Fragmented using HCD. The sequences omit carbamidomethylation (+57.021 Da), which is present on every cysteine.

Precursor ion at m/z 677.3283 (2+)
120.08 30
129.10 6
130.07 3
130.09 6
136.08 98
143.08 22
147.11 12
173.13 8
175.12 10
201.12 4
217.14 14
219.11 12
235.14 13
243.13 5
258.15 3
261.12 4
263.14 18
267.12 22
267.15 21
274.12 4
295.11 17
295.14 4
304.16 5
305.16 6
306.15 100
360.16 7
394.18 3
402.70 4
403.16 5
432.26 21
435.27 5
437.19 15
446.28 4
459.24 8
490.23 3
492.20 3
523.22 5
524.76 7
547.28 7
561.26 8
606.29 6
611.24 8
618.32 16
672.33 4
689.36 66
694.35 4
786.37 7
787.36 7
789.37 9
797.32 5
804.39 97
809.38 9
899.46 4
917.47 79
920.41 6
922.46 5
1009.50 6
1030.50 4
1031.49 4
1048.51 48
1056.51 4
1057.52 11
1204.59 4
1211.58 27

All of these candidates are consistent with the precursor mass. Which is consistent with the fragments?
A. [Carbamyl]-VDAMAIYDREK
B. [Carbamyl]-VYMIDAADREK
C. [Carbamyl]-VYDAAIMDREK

Answer B: [Carbamyl]-VYMIDAADREK. Series b and y, matched ions: 6 for A, 16 for B and 9 for C.

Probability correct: 99%
Peaks accounted for: {"147.11": "y1", "432.26": "y3", "547.28": "y4", "618.32": "y5", "689.36": "y6", "804.39": "y7", "402.70": "y7^2", "917.47": "y8", "459.24": "y8^2", "1048.51": "y9", "524.76": "y9^2", "1211.58": "y10", "606.29": "y10^2", "143.08": "b1", "306.15": "b2", "437.19": "b3", "129.10": "y1-H2O", "130.09": "y1-NH3", "258.15": "y2-H2O", "672.33": "y6-NH3", "786.37": "y7-H2O", "787.36": "y7-NH3", "394.18": "y7-NH3^2", "899.46": "y8-H2O", "1030.50": "y9-H2O", "1031.49": "y9-NH3", "267.12": "YM-CO internal", "295.11": "YM internal", "360.16": "MID internal", "523.22": "YMID internal", "136.08": "immonium Y"}